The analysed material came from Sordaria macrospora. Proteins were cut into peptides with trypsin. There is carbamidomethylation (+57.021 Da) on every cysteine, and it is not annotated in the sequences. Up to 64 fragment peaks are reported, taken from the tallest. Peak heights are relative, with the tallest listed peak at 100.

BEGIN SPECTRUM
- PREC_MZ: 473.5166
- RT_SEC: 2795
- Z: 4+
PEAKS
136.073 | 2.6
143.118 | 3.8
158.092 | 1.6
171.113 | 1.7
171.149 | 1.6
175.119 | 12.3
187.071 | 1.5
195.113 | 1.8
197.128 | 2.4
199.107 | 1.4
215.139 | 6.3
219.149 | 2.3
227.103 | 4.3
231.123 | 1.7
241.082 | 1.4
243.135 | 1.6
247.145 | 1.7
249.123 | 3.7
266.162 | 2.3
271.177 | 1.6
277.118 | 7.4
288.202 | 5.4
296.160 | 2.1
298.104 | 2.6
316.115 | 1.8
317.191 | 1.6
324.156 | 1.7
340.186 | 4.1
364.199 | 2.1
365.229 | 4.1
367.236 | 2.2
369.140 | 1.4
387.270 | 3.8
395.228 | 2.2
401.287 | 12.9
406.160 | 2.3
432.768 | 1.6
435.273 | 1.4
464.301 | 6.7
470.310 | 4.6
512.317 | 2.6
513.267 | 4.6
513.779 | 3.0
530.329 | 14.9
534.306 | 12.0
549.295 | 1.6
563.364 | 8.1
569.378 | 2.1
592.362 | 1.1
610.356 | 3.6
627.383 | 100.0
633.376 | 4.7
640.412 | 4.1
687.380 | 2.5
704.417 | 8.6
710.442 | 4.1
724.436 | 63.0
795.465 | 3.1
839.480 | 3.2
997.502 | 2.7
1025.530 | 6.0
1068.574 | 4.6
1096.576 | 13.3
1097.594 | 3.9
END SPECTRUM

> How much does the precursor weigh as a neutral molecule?
1890.037 Da, from (m/z − 1.00728) × 4.

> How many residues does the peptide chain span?
Residue count: 17.

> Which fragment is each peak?
175.119 is y1 +R; 288.202 is y2 +L; 401.287 is y3 +L; 530.329 is y4 +E; 627.383 is y5 +P; 724.436 is y6 +P; 795.465 is y7 +A; 266.162 is b2 +KH; 365.229 is b3 +V; 464.301 is b4 +V; 563.364 is b5 +V; 710.442 is b6 +F; 839.480 is b7 +E; 1025.530 is b9 +EG; 513.267 is b9^2+; 1096.576 is b10 +A; 158.092 is y1-17; 271.177 is y2-17; 512.317 is y4-18; 610.356 is y5-17; 187.071 is internal-EG; 195.113 is internal-PP; 199.107 is internal-PE-28; 215.139 is internal-EL-28; 219.149 is internal-VF-28; 227.103 is internal-PE; 243.135 is internal-EL; 247.145 is internal-VF; 249.123 is internal-FE-28; 277.118 is internal-FE; 298.104 is internal-EEG-18; 316.115 is internal-EEG; 324.156 is internal-PPE; 340.186 is internal-PEL; 406.160 is internal-FEE; 435.273 is internal-HVVV

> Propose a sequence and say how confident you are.
KHVVVFEEGAAPPELLR (0.99)

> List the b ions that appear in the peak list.
b2, b3, b4, b5, b6, b7, b9 and b10.

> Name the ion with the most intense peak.
Assignment for m/z 627.383: y5, i.e. the last 5 residues (PELLR), charge 1+.